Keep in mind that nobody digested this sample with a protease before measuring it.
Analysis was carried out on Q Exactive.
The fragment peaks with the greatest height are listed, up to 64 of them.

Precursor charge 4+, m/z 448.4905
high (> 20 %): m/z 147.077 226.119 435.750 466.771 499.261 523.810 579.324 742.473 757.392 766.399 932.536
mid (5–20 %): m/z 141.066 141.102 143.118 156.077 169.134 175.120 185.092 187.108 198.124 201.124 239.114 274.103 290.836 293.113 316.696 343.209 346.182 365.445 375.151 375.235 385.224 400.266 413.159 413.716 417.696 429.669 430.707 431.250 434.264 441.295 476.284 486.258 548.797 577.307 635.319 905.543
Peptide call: RKGVKYEAPQTTDGLAG (confidence 0.90)
Molecular formula: C77H127N23O26
Error: +0.4 ppm
Matched intensity: 52%
Protein: Target of Myb1 membrane trafficking protein (Tom1, O88746)
Protein positions: 381-397
Precursor neutral mass: 1789.933 Da
Order not fixed by the main ion series: R1-V4, K5-E7, P9-Q10, T11-G14, A16-G17
Marked peaks:
| m/z | ion |
|---|---|
| 766.399 | b14²⁺ |
| 579.324 | b10²⁺ |
| 466.771 | b8²⁺ |
| 147.077 | y2 |
| 757.392 | b14-H2O²⁺ |
| 226.119 | int(PQ) |
| 932.536 | b8 |
| 274.103 | int(TDG) |
| 441.295 | b4 |
| 375.151 | int(TTDG) |
| 431.250 | b7²⁺ |
| 293.113 | int(YE) |
| 198.124 | int(PQ-CO) |